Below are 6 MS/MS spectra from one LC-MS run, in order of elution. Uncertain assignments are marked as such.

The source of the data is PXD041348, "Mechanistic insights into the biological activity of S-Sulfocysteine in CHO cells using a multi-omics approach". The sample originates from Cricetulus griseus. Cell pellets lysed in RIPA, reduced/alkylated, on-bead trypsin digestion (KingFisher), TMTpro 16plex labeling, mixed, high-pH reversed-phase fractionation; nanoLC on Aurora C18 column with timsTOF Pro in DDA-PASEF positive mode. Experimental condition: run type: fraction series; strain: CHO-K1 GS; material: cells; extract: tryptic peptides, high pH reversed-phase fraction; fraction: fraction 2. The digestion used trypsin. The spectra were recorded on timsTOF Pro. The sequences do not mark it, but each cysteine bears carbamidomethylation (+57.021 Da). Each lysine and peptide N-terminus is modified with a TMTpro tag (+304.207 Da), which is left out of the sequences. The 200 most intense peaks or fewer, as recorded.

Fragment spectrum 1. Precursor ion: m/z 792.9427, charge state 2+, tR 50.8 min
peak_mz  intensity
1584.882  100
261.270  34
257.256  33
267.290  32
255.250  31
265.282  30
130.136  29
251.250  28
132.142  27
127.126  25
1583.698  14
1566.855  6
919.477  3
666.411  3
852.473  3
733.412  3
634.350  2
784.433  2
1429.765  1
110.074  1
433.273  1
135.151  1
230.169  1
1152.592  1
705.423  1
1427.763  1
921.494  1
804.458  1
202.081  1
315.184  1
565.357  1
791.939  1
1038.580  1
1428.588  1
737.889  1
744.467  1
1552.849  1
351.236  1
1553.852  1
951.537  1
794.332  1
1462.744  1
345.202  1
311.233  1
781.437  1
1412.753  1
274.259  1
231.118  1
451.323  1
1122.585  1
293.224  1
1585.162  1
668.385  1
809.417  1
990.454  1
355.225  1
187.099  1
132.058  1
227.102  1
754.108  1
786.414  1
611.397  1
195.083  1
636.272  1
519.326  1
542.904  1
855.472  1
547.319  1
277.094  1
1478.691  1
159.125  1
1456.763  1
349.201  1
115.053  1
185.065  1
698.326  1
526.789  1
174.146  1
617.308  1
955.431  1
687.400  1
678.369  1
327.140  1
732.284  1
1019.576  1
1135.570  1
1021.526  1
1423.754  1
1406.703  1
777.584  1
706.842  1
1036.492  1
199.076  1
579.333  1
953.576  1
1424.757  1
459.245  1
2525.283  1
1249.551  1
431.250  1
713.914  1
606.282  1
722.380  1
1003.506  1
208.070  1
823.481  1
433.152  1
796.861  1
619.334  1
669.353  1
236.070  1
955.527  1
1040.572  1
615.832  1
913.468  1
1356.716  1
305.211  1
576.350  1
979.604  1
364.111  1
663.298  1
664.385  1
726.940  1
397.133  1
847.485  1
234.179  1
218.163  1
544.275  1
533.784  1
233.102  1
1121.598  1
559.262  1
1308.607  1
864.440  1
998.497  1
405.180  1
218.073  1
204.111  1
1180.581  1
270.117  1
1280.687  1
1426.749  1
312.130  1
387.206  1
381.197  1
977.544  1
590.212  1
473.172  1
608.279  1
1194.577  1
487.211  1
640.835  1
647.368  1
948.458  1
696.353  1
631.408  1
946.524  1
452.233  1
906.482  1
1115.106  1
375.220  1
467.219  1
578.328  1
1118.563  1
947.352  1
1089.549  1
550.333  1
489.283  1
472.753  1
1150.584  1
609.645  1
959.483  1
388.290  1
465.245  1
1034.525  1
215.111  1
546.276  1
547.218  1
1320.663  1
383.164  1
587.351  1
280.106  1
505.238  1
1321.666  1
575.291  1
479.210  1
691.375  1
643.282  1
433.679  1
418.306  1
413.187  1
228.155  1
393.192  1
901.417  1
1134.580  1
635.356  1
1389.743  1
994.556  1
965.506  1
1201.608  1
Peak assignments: y1+ +K 451.32, y2+ +N 565.36, y3+ +T 666.41, y4+ +D 781.44, y5+ +A 852.47, y6+ +V 951.54, y7+ +S 1038.58, b1+ +Q 433.27, b2+ +N 547.32, b3+ +S 634.35, b4+ +V 733.41, b5+ +A 804.46, b6+ +D 919.48, b8+ +TN 1134.58, b7-NH3+ 1003.51, a2+ 519.33, a4+ 705.42, precursor-NH3++ 784.43, precursor+ 1584.88, reporter ion 127.13, reporter ion 130.14, reporter ion 132.14, reporter ion 135.15, b3+ 13C 635.36
Possible peptides:
#1 QNSVADTNK | 0.90
Theoretical neutral mass: 1583.8764 Da
Matched intensity: 44%
Backbone bonds with an ion: 8 of 8
Neutral mass: 1583.871 Da

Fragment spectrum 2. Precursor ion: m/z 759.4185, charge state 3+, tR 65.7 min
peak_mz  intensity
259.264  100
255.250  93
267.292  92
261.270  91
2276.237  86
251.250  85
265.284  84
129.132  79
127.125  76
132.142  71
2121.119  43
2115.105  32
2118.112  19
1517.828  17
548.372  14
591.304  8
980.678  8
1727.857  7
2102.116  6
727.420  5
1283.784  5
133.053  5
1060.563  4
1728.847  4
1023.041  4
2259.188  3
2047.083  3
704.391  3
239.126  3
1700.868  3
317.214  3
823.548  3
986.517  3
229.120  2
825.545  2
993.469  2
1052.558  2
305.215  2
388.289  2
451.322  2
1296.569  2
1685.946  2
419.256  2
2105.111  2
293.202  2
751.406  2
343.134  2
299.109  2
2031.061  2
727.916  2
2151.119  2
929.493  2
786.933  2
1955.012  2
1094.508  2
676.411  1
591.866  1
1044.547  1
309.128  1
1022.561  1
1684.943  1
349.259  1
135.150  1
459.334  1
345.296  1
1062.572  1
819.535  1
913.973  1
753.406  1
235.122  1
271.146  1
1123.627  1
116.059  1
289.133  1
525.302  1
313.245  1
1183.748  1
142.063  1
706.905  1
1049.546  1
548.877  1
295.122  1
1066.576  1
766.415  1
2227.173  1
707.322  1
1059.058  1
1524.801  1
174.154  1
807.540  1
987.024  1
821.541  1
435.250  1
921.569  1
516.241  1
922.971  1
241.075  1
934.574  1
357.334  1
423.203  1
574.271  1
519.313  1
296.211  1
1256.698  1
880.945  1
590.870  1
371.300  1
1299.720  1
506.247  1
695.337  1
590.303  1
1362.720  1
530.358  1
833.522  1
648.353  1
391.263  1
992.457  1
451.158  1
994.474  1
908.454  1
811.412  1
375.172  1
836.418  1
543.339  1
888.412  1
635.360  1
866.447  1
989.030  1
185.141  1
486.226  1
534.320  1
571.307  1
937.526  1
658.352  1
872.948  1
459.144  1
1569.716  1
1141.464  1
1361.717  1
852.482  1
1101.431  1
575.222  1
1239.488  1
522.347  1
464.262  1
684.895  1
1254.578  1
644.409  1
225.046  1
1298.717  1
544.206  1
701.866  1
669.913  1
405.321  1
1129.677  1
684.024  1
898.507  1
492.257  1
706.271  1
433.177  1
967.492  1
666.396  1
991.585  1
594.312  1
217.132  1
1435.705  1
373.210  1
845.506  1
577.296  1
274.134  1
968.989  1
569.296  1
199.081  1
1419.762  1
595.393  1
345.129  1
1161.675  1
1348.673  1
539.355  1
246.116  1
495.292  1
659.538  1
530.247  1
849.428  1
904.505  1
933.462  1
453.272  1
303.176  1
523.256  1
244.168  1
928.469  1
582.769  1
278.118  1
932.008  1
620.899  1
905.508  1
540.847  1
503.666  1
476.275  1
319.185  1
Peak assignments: y1+ +K 451.32, y2+ +P 548.37, y3+ +K 980.68, y5++ +SD 591.87, y6+ +T 1283.78, y7++ +E 706.91, y8++ +C 786.93, y9+ +I 1685.95, y11++ +GD 929.49, b1+ +N 419.26, b2+ +G 476.28, b3+ +D 591.30, b4+ +I 704.39, b6+ +CE 993.47, b7+ +T 1094.51, b9+ +SD 1296.57, y4-H2O++ 539.36, b3-NH3+ 574.27, a1+ 391.26, precursor-H2O+++ 753.41, precursor+ 2276.24, intact tag 305.22, reporter ion 127.13, reporter ion 129.13, reporter ion 132.14, reporter ion 135.15, b6+ 13C 994.47
Possible peptides:
#1 NGDICETSDKPK | 0.90
Theoretical neutral mass: 2275.2300 Da
Matched intensity: 31%
Backbone bonds with an ion: 10 of 11
Neutral mass: 2275.234 Da

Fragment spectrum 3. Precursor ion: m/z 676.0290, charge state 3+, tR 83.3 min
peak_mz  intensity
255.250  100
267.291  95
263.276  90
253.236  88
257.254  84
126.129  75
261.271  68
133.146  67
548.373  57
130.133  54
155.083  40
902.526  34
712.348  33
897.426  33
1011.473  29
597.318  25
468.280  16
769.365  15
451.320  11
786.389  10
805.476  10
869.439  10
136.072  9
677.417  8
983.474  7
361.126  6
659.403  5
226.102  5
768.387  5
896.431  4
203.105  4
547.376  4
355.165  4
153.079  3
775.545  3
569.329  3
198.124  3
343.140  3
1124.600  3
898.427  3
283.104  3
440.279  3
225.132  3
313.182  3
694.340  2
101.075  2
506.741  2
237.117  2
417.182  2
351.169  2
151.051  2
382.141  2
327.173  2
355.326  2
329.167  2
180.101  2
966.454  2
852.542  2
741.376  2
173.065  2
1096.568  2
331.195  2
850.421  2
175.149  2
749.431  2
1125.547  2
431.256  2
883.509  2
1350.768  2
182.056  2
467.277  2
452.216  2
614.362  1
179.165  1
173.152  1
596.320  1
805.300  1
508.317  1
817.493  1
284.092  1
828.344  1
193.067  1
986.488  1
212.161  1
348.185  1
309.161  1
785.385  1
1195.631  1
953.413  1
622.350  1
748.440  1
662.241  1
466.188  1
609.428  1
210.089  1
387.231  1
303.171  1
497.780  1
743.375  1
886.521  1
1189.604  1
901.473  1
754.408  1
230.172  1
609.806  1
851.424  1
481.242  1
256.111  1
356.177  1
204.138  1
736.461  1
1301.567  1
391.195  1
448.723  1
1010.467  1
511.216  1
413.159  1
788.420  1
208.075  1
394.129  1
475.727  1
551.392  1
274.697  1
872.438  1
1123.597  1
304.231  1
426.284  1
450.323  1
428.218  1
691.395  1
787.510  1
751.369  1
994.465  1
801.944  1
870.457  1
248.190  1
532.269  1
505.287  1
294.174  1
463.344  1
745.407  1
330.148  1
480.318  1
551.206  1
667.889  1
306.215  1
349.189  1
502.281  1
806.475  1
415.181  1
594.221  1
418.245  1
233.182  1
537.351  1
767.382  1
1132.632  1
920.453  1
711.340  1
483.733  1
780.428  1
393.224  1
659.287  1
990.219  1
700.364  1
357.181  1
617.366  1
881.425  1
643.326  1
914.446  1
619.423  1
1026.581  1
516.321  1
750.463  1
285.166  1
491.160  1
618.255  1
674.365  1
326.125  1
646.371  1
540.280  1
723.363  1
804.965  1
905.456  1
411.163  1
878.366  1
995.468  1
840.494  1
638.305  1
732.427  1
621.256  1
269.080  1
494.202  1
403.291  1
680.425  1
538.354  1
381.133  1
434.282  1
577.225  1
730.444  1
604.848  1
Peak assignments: y1+ +K 451.32, y2+ +P 548.37, y5+ +GAE 805.48, y6+ +P 902.53, y7++ +L 508.32, b1+ +Y 468.28, b2+ +E 597.32, b3+ +D 712.35, b4+ +G 769.37, b5+ +Q 897.43, b6+ +N 1011.47, y3-H2O+ 659.40, y4-H2O+ 730.44, b3-H2O+ 694.34, b4-H2O+ 751.37, a1+ 440.28, a2+ 569.33, a4+ 741.38, a6+ 983.47, int. PGAEP 452.22, reporter ion 126.13, reporter ion 130.13, reporter ion 133.15, y5+ 13C 806.48, b5+ 13C 898.43
Possible peptides:
#1 YEDGQNLPGAEPK | 0.99
Theoretical neutral mass: 2025.0664 Da
Matched intensity: 38%
Backbone bonds with an ion: 10 of 12
Neutral mass: 2025.065 Da

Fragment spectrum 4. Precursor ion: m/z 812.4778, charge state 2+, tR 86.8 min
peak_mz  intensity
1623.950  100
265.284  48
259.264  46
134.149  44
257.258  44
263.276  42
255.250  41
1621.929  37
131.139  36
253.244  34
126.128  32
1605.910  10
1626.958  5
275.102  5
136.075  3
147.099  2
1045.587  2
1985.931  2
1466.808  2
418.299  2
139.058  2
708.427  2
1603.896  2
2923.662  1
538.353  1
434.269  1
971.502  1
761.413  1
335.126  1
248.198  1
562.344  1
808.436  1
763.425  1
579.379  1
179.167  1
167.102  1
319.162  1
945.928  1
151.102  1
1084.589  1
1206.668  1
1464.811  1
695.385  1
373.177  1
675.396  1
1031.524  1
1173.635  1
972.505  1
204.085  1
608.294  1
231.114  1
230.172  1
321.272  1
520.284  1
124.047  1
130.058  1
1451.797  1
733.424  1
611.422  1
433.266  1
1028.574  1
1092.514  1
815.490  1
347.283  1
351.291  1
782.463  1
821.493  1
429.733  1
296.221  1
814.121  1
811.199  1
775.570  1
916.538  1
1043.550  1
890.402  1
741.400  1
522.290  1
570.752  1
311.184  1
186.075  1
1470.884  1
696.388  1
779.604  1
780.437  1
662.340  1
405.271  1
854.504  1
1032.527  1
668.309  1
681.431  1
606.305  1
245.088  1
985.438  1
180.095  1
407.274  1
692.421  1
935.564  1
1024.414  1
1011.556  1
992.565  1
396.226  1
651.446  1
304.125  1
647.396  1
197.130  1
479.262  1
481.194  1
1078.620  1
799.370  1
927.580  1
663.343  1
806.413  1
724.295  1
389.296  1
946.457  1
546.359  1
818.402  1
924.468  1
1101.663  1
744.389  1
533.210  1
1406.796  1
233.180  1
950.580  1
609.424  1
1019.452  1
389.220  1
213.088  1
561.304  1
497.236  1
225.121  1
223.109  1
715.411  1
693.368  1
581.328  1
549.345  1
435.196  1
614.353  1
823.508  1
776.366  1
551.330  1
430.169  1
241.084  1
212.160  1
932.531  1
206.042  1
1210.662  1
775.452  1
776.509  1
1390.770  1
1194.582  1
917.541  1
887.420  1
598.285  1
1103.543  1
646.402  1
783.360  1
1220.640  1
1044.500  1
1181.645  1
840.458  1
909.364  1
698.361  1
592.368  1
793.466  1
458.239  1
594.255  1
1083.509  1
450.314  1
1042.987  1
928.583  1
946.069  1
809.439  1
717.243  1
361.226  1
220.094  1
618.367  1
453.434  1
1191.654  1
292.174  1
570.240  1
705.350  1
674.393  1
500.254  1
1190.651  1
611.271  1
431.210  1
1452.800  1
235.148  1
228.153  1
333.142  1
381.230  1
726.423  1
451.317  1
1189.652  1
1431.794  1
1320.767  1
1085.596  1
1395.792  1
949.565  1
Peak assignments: y2+ +QK 579.38, y3+ +E 708.43, y4+ +L 821.49, y5+ +Q 949.57, y6+ +E 1078.62, y7+ +Q 1206.67, b1+ +L 418.30, b2+ +Q 546.36, b3+ +E 675.40, b5+ +QL 916.54, b6+ +E 1045.59, b7+ +Q 1173.64, y2-NH3+ 562.34, y5-NH3+ 932.53, y7-NH3+ 1189.65, b6-NH3+ 1028.57, a3+ 647.40, precursor+ 1623.95, reporter ion 126.13, reporter ion 131.14, reporter ion 134.15, b5+ 13C 917.54, y7-NH3+ 13C 1190.65, y7-NH3+ 13C2 1191.65
Possible peptides:
#1 LQEQLEQK | 0.90
Theoretical neutral mass: 1622.9489 Da
Matched intensity: 37%
Backbone bonds with an ion: 7 of 7
Neutral mass: 1622.941 Da

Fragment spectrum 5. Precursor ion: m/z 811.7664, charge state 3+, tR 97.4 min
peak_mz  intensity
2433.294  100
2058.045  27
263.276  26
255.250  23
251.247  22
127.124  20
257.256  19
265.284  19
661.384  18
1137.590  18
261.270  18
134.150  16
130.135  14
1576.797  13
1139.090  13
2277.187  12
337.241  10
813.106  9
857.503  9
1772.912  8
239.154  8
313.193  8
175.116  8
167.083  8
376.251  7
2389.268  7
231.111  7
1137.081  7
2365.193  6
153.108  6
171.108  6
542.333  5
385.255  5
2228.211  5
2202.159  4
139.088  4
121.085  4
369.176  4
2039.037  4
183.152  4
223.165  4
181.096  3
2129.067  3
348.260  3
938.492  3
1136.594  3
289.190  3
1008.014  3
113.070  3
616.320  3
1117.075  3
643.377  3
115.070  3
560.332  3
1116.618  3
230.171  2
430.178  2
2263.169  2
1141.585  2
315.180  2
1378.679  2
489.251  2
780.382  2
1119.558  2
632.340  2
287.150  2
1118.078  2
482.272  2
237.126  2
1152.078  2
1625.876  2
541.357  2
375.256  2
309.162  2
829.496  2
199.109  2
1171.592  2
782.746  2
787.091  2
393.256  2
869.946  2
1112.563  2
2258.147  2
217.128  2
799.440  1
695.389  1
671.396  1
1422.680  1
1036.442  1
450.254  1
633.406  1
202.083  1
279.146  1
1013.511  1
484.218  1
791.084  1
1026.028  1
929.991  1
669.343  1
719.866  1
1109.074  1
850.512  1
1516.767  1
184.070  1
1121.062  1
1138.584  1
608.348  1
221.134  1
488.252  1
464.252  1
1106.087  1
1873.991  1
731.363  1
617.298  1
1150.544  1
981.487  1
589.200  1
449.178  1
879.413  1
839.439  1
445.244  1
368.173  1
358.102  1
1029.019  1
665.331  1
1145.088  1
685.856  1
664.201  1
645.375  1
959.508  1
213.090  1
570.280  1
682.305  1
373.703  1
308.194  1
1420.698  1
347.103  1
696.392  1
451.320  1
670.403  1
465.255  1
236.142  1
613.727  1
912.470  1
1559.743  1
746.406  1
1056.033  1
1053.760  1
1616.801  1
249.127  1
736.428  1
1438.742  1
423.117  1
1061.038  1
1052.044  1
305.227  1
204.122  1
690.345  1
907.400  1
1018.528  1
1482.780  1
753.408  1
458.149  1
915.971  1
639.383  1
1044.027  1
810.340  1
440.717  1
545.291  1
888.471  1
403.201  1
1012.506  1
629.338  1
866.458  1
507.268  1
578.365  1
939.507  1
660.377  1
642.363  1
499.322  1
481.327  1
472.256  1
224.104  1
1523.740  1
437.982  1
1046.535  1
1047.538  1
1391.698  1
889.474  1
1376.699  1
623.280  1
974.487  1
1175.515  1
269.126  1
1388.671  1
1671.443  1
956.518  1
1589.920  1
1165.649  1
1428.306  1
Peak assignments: y1+ +R 175.12, y3+ +PL 385.26, y4+ +R 541.36, y5+ +E 670.40, y6+ +E 799.44, y10++ 616.32, y11+ +F 1378.68, y13+ +PT 1576.80, y15+ +PV 1772.91, y18+ +PST 2058.05, b1+ +A 376.25, b3+ +PS 560.33, b4+ +T 661.38, b6+ +PV 857.50, y8-NH3+ 1012.51, y9-H2O+ 1112.56, y12-H2O++ 731.36, y13-NH3+ 1559.74, y13-NH3++ 780.38, b3-H2O+ 542.33, b4-H2O+ 643.38, b17-NH3+ 2129.07, a1+ 348.26, precursor+ 2433.29, int. VPTF 445.24, reporter ion 127.12, reporter ion 130.14, reporter ion 134.15
Possible peptides:
#1 APSTPVPTFTTTEEERPLR | 0.99
Theoretical neutral mass: 2432.2872 Da
Matched intensity: 39%
Backbone bonds with an ion: 11 of 18
Neutral mass: 2432.277 Da

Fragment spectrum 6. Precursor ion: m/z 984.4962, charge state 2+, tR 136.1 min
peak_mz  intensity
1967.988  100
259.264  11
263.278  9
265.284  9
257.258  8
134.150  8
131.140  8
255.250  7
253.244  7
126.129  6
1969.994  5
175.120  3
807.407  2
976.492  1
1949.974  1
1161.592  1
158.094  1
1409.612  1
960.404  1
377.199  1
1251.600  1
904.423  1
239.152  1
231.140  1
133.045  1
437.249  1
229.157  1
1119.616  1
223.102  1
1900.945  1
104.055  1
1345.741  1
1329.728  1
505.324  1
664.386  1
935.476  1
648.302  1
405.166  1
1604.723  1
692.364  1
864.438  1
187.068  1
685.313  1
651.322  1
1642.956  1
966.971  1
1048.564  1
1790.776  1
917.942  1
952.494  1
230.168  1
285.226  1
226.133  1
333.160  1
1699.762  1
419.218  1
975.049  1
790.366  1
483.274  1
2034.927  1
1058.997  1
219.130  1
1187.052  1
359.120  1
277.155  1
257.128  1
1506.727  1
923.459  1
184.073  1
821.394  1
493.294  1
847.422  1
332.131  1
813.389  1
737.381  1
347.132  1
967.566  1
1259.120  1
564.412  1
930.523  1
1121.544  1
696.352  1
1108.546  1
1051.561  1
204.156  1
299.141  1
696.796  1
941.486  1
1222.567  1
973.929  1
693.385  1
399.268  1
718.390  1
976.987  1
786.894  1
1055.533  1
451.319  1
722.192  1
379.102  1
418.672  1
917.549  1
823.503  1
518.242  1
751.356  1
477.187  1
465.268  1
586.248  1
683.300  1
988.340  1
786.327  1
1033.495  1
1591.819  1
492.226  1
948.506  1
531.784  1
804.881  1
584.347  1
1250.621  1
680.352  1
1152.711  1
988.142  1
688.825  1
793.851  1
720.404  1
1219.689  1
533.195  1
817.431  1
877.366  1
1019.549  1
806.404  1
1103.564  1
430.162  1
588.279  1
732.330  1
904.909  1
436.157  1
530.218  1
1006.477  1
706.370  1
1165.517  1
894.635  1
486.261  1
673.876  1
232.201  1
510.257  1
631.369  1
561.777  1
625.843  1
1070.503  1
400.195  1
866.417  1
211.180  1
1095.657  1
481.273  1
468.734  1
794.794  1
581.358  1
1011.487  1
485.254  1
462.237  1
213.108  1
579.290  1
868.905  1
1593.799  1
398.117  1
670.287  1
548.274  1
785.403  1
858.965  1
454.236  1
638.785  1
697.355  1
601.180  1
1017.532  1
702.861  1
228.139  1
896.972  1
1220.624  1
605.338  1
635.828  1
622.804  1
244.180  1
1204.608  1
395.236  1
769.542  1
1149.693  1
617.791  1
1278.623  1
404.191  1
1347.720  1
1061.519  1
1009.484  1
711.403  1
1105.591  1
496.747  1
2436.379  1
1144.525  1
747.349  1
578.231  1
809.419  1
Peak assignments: y1+ +R 175.12, y3+ +AM 377.20, y4+ +D 492.23, y6+ +II 718.39, y7+ +E 847.42, y9+ +GL 1017.53, y11+ +GS 1161.59, b2+ +CN 579.29, b3+ +L 692.36, b4+ +D 807.41, b8+ 1121.54, b9+ +E 1250.62, b12+ +IID 1591.82, y1-NH3+ 158.09, y5-NH3+ 588.28, b4-NH3+ 790.37, b8-H2O+ 1103.56, a1+ 437.25, a3+ 664.39, precursor+ 1967.99, imm(M) 104.06, reporter ion 126.13, reporter ion 131.14, reporter ion 134.15
Possible peptides:
#1 CNLDGSGLEIIDAMR | 0.60
#2 other | 0.40
Neutral mass: 1966.978 Da